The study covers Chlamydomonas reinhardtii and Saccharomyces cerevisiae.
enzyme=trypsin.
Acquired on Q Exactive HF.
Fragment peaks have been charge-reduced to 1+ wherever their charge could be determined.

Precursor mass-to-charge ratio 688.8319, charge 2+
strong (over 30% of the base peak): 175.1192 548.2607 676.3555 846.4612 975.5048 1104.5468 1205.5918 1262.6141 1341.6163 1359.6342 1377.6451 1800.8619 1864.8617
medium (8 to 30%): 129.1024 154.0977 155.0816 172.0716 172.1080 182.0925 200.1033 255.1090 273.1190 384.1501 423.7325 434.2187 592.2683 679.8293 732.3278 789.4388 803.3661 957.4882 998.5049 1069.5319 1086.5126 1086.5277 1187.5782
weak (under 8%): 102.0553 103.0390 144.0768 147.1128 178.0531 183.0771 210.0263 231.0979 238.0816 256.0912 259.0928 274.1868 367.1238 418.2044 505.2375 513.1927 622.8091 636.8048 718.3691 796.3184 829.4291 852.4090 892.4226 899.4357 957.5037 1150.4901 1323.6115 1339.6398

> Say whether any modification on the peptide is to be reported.
Yes, it bears carbamidomethylation on C10.

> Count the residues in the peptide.
12 residues long.

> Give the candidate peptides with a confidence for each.
NGTEEGLKNC[+57.0215]VR
Posterior probability: 99%

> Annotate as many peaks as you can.
102.0553 -> imm. E | 144.0768 -> a2 | 172.0716 -> b2 | 175.1192 -> y1 | 231.0979 -> TE internal | 255.1090 -> b3-H2O | 256.0912 -> b3-NH3 | 259.0928 -> EE internal | 273.1190 -> b3 | 274.1868 -> y2 | 384.1501 -> b4-H2O | 423.7325 -> y7^2 | 434.2187 -> y3 | 513.1927 -> b5-H2O | 548.2607 -> y4 | 622.8091 -> y11-H2O^2 | 676.3555 -> y5 | 679.8293 -> parent-H2O^2 | 789.4388 -> y6 | 829.4291 -> y7-NH3 | 846.4612 -> y7 | 957.4882 -> y8-H2O | 975.5048 -> y8 | 1086.5277 -> y9-H2O | 1104.5468 -> y9 | 1187.5782 -> y10-H2O | 1205.5918 -> y10 | 1262.6141 -> y11

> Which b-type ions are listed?
b2 and b3.

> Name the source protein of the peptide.
Glutamate--tRNA ligase, cytoplasmic (GUS1, P46655, Saccharomyces cerevisiae), residues 333 to 344.

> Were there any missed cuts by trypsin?
1 found, after K8.